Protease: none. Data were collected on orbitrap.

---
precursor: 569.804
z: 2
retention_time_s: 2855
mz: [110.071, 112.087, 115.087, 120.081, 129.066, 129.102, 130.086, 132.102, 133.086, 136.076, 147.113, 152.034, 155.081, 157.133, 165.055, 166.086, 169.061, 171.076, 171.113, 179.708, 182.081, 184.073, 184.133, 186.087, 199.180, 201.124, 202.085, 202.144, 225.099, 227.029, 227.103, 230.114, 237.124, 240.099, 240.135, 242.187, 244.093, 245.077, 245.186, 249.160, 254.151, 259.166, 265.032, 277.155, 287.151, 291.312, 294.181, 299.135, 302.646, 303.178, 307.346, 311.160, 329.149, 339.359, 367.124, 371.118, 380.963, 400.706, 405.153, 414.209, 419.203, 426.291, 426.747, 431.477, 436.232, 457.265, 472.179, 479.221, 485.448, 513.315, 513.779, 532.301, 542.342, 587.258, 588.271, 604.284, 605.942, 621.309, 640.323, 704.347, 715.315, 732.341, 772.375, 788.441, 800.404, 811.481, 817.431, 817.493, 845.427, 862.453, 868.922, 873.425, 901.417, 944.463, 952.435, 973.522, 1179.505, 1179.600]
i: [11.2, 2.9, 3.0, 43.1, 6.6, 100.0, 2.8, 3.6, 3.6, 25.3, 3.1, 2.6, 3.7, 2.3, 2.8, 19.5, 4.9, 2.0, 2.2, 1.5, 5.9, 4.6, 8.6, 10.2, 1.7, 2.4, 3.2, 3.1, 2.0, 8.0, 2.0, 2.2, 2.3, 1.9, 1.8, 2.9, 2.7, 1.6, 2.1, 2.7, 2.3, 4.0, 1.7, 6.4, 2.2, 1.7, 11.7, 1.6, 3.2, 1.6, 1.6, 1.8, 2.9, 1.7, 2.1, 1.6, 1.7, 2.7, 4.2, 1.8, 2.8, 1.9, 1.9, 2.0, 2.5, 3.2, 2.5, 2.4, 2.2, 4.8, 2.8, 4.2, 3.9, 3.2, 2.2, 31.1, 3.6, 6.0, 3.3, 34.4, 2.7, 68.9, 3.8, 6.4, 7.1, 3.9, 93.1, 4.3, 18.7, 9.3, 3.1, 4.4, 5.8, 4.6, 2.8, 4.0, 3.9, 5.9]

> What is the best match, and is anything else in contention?
1. GQFRDQIKF	0.99

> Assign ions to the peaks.
| m/z | ion |
|---|---|
| 166.086 | y1 |
| 294.181 | y2 |
| 186.087 | b2 |
| 604.284 | b5 |
| 302.646 | b5++ |
| 732.341 | b6 |
| 845.427 | b7 |
| 973.522 | b8 |
| 277.155 | y2-NH3 |
| 788.441 | y6-H2O |
| 169.061 | b2-NH3 |
| 587.258 | b5-NH3 |
| 715.315 | b6-NH3 |
| 414.209 | b7-H2O++ |
| 704.347 | a6 |
| 817.431 | a7 |
| 419.203 | int. FRD |
| 112.087 | imm(R-NH3) |
| 120.081 | imm(F) |

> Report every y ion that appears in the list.
y1 and y2.

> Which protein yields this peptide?
Centrosomal P4.1-associated protein (CPAP, Q9HC77), residues 483 to 491.

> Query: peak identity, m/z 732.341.
The annotation at m/z 732.341 is b6, which stands for the first 6 residues (GQFRDQ), charge 1+.

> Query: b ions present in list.
b2, b5, b6, b7 and b8.